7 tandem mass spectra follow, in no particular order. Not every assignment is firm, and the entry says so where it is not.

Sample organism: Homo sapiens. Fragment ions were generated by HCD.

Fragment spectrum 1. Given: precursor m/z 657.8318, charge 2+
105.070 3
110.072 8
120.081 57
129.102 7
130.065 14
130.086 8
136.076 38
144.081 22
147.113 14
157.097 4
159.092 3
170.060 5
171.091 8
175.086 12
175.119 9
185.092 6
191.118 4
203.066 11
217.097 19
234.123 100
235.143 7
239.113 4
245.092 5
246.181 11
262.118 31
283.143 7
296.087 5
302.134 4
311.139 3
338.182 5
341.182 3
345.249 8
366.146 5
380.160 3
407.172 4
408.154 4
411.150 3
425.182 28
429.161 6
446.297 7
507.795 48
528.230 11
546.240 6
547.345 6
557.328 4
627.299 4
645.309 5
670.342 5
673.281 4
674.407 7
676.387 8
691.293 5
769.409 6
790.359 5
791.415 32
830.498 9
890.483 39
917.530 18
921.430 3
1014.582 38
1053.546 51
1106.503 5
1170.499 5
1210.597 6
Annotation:
147.11 y1
246.18 y2
345.25 y3
446.30 y4
547.35 y5
676.39 y6
791.42 y7
890.48 y8
1053.55 y9
262.12 b2
425.18 b3
129.10 y1-H2O
130.09 y1-NH3
245.09 b2-NH3
407.17 b3-H2O
408.15 b3-NH3
234.12 a2
283.14 internal-FY-CO
311.14 internal-FY
120.08 imm F
136.08 imm Y
ID: NFYVDETTVVK, 0.99
From protein: Corticosteroid-binding globulin (SERPINA6, P08185)

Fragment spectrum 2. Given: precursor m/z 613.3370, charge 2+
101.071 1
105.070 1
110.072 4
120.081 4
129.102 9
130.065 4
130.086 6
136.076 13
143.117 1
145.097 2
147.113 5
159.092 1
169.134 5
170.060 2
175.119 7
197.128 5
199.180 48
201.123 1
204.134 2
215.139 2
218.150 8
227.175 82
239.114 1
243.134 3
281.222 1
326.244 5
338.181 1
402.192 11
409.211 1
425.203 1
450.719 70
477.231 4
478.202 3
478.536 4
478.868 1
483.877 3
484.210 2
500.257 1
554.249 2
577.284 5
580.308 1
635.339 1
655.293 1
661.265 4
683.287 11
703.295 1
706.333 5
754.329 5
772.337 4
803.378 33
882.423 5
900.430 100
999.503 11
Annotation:
147.11 y1
218.15 y2
577.28 y5
803.38 y7
402.19 y7^2
900.43 y8
450.72 y8^2
999.50 y9
500.26 y9^2
227.18 b2
326.24 b3
129.10 y1-H2O
130.09 y1-NH3
201.12 y2-NH3
882.42 y8-H2O
199.18 a2
169.13 internal-VP-CO
197.13 internal-VP
425.20 internal-PPET
554.25 internal-PPETE
683.29 internal-PPETEE
ID: LLVPPETEEAK, 0.99
From protein: Apolipoprotein B-100 (APOB, P04114)

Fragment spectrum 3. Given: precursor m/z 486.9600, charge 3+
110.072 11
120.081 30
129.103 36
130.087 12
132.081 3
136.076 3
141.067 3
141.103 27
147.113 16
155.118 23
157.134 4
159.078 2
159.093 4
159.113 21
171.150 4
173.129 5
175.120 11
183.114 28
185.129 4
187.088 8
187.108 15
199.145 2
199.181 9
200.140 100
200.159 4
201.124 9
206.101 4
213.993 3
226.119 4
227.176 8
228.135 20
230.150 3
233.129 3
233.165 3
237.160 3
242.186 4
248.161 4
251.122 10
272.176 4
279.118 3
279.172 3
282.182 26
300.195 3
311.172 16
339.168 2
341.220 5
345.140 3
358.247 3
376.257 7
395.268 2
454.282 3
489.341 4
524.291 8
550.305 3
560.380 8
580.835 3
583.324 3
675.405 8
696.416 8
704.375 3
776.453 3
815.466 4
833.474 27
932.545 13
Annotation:
248.16 y2
376.26 y3
489.34 y4
560.38 y5
675.41 y6
776.45 y7
833.47 y8
932.55 y9
228.14 b2
341.22 b3
230.15 y2-H2O
358.25 y3-H2O
272.18 y5-NH3^2
815.47 y8-H2O
200.14 a2
282.18 internal-LSV-H2O
300.20 internal-LSV
345.14 internal-GTDA
ID: NILSVVGTDALKKT, 0.90
From protein: U4/U6 small nuclear ribonucleoprotein Prp4 (PRPF4, O43172)

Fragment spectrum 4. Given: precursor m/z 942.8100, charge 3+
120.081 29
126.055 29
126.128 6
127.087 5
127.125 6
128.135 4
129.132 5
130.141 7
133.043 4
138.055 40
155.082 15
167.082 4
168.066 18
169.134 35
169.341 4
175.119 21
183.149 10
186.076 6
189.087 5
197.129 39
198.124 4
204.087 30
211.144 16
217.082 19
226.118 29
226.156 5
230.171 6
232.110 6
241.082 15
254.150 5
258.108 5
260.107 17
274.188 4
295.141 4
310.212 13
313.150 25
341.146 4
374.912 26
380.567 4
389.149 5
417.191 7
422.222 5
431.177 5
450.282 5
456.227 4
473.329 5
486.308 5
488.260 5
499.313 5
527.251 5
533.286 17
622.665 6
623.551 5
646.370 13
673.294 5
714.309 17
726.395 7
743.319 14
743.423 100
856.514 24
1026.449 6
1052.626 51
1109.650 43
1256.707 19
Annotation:
175.12 y1
274.19 y2
533.29 y4
646.37 y5
743.42 y6
856.51 y7
1052.63 y9
1109.65 y10
1256.71 y11
217.08 b2
431.18 b4
743.32 b7
417.19 y3-NH3
726.40 y6-NH3
189.09 a2
127.09 internal-GP-CO
155.08 internal-GP
169.13 internal-PV-CO
183.15 internal-LP-CO
197.13 internal-PV
198.12 internal-PQ-CO
211.14 internal-LP
226.12 internal-PQ
232.11 internal-MQ-CO
254.15 internal-GPV
258.11 internal-QE
260.11 internal-MQ
295.14 internal-PQS-H2O
310.21 internal-PVL
313.15 internal-PQS
341.15 internal-DPQ
389.15 internal-MQE
456.23 internal-PVMQ
714.31 internal-PVMQEE
120.08 imm F
133.04 imm C(cam)
ID: TDVDPQSPVMQEEIFGPVLPIVC[+57.0215]VR as its M+1 isotope, 0.75; TDVDPQSPVMQ[+0.9840]EEIFGPVLPIVC[+57.0215]VR, 0.15
From protein: Aldehyde dehydrogenase, dimeric NADP-preferring (ALDH3A1, P30838)

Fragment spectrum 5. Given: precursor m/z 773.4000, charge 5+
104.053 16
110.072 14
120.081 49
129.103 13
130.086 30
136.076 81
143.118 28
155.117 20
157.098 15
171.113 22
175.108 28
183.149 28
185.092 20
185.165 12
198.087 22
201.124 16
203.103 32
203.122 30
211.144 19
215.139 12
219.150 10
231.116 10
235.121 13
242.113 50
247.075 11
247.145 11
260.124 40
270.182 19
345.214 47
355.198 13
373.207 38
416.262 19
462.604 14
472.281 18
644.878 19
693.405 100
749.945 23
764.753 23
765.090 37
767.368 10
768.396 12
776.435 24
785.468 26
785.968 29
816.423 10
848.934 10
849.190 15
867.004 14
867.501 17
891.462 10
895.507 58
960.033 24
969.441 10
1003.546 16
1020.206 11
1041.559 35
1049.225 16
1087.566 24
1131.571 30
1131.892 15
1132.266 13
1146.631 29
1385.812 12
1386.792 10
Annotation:
960.03 y18^2
1041.56 y19^2
1146.63 y21^2
764.75 y21^3
1020.21 y29^3
1049.23 y30^3
1087.57 y31^3
203.10 b2
260.12 b3
373.21 b4
472.28 b5
891.46 b18^2
185.09 b2-H2O
242.11 b3-H2O
355.20 b4-H2O
175.11 a2
104.05 imm M
110.07 imm H
136.08 imm Y
765.09 y21^3+i
ID: TTGIVMDSGDGVTHTVPIYDGNALPHATLRLDLAGRE, 0.90

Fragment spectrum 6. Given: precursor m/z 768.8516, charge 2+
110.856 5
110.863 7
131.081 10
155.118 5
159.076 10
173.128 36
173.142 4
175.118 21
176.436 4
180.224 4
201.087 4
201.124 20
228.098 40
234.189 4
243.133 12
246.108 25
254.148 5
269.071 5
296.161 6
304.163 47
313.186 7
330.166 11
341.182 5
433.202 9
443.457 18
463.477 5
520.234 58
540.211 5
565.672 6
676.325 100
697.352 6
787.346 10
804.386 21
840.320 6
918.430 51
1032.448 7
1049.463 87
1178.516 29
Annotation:
175.12 y1
304.16 y2
433.20 y3
520.23 y4
676.33 y6
804.39 y7
918.43 y8
1049.46 y9
1178.52 y10
159.08 b2
246.11 b3
787.35 y7-NH3
1032.45 y9-NH3
228.10 b3-H2O
341.18 b4-H2O
131.08 a2
173.13 internal-SL-CO
201.12 internal-SL
243.13 internal-LE
330.17 internal-SLE
ID: SASLEMNQGVSEER, 0.99
From protein: Kinetochore-associated protein DSN1 homolog (DSN1, Q9H410)

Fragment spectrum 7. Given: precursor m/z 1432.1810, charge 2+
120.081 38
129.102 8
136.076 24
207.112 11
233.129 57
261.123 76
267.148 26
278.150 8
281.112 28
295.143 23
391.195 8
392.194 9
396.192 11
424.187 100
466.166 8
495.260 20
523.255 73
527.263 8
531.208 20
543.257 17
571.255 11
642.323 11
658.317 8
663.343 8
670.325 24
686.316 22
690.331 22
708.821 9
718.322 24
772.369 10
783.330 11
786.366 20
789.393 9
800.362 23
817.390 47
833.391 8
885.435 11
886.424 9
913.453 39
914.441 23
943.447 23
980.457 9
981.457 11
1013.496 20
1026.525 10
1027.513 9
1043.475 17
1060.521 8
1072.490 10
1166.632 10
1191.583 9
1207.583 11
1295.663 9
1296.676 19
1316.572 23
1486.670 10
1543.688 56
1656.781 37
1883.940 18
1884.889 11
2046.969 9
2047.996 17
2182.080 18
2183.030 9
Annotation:
281.11 y2
531.21 y4
886.42 y8
943.45 y9
1072.49 y10
1316.57 y12
1486.67 y14
1543.69 y15
1656.78 y16
885.44 y17^2
2046.97 y19
295.14 b2
392.19 b3
718.32 b5
817.39 b6
980.46 b7
1207.58 b9
267.15 a2
690.33 a5
789.39 a6
391.20 internal-YNI
424.19 internal-PYY
523.26 internal-PYYV
571.26 internal-FPYY
686.32 internal-PYYVY
800.36 internal-PYYVYN
120.08 imm F
136.08 imm Y
ID: FFPYYVYNIIGGLDEEGKGAVYSFD, 0.99
From protein: Proteasome subunit beta type-1 (PSMB1, P20618)